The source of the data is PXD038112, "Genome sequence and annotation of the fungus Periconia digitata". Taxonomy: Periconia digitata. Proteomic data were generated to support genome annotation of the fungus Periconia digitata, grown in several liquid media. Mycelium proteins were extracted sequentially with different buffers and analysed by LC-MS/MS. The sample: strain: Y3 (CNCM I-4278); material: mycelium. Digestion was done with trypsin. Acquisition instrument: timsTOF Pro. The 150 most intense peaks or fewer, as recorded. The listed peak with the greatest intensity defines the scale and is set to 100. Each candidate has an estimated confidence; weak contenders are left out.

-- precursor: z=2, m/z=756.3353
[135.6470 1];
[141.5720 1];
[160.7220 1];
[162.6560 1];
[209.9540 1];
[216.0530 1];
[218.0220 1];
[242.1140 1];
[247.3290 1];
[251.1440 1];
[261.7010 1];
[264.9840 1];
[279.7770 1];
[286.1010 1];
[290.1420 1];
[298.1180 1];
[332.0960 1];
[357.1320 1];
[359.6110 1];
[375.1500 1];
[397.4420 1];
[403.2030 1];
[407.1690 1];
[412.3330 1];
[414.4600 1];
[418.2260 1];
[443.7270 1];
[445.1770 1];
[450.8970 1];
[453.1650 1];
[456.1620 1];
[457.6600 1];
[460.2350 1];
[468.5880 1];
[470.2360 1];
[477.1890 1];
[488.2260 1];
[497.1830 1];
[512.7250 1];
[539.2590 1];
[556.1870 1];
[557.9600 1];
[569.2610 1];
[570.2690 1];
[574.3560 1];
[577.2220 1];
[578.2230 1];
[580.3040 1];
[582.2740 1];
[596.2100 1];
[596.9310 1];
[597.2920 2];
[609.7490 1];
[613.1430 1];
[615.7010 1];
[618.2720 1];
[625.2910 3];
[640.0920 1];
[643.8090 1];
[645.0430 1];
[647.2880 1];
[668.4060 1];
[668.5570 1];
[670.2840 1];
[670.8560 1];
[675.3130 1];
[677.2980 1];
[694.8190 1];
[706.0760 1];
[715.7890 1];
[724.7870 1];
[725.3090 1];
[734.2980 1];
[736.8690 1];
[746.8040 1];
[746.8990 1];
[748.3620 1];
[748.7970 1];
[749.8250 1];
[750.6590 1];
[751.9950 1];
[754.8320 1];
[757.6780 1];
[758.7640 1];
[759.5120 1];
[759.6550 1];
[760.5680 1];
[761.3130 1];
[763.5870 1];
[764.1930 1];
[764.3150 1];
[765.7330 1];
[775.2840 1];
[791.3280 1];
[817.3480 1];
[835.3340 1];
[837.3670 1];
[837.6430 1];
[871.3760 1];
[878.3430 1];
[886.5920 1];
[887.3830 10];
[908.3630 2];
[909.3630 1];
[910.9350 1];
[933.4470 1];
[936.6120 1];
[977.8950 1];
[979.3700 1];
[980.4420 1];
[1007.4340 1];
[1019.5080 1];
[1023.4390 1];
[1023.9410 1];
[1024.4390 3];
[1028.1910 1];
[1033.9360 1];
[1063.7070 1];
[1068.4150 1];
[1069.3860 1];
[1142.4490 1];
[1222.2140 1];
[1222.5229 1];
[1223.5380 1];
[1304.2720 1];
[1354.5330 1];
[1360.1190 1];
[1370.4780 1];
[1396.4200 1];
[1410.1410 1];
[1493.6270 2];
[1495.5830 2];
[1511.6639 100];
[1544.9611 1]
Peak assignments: y2 = 290.1420, y6 = 675.3130, y8 = 887.3830, y9 = 1024.4390, y9 2+ = 512.7250, y10 2+ = 569.2610, y12 2+ = 677.2980, b4 = 375.1500, b5 = 488.2260, b6 = 625.2910, b8 = 837.3670, b12 = 1222.5229, y11-NH3 2+ = 618.2720, b3-H2O = 242.1140, b4-H2O = 357.1320, a5 = 460.2350, a6 = 597.2920, parent = 1511.6639
Candidate peptides:
- SATDLHPDAAQDDR, strong
Modifications: none | Formula: C60H94N20O26 | Share of listed intensity explained: 85% | Cleavages seen: 6 of 13 | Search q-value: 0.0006 | Protein: non-specific serine/threonine protein kinase (PDIGIT_LOCUS5588, A0A9W4UDZ9) | Protein's organism: Periconia digitata | Neutral mass: 1510.656 Da | Residues whose order the peaks leave open: S1-A2, T3-D4, P7-D8, A9-D12, D13-R14